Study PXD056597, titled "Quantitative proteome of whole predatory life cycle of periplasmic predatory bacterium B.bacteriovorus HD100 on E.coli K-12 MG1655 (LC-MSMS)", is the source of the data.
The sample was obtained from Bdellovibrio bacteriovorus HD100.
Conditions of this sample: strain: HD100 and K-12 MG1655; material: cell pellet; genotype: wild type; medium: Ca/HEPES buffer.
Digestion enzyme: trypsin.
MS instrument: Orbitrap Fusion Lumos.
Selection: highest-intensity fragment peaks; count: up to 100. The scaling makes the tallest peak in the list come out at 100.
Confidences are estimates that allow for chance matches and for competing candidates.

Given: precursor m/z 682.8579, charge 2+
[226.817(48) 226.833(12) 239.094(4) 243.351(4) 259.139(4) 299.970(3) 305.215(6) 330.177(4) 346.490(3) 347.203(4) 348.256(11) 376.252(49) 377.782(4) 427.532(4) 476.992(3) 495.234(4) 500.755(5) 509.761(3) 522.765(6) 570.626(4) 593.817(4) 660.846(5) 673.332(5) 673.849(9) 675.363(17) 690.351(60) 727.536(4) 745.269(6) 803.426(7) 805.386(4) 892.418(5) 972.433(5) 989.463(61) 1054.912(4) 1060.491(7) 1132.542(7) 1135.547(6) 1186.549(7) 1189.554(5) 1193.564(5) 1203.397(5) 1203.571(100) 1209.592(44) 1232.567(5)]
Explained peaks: y2-17 (259.139), cleaved tag (305.215), y3-17 (330.177), y3 (347.203), a1 (348.256), b1 (376.252), y9^2 (495.234), y6-17 (673.332), p-18^2 (673.849), b4 (675.363), y6 (690.351), b5 (803.426), y7 (805.386), y8 (892.418), y9-17 (972.433), y9 (989.463)
Call: [TMTpro]-APSDQNTATR
Certainty: 99%
Mods: a TMTpro tag on the N-terminus; Chemical formula: C49[13C]7H94N16[15N]2O21; Error: -0.3 ppm; Explained intensity: 45%; Cleavages seen: 6 of 9; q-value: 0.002; Protein match: Porin (Bd2381, Q6MKK7); Residues: 275-284; Species: Bdellovibrio bacteriovorus; Observed mass: 1363.701 Da